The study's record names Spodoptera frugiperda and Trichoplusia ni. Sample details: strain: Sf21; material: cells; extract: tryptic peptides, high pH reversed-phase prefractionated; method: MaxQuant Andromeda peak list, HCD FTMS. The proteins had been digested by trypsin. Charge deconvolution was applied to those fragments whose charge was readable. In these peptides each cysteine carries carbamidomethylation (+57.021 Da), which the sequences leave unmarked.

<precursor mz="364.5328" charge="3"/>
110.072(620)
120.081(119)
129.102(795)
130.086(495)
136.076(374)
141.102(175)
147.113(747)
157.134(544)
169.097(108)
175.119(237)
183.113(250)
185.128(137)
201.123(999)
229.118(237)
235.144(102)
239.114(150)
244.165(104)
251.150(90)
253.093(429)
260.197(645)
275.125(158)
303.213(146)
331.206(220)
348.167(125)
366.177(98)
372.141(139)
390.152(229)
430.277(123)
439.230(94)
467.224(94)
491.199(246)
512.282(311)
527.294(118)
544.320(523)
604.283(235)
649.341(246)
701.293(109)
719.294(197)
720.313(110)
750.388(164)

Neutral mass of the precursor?
1090.577 Da, where the mass equals 3 times (m/z − 1.00728).

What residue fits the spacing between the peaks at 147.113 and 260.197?
gap=113.084; residue=leucine or isoleucine (L/I); residue mass=113.084

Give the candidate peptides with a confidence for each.
1. LDLTHHDLK (prob. 99%)

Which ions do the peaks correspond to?
110.07 is H immonium, 129.10 is y1-18, 130.09 is y1-17, 147.11 is y1, 201.12 is a2, 229.12 is b2, 239.11 is int. TH, 253.09 is int. HD, 260.20 is y2, 275.13 is int. HH, 366.18 is int. HDL, 390.15 is int. HHD, 467.22 is int. DLTH, 491.20 is int. THHD, 512.28 is y4, 649.34 is y5, 750.39 is y6

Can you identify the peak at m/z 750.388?
m/z 750.388 is labelled y6, which refers to the last 6 residues (THHDLK), charge 1+.

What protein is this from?
Dynamin-like GTPase OPA1, mitochondrial (SFRICE_011640, A0A2H1WG64, Spodoptera frugiperda), residues 769 to 777.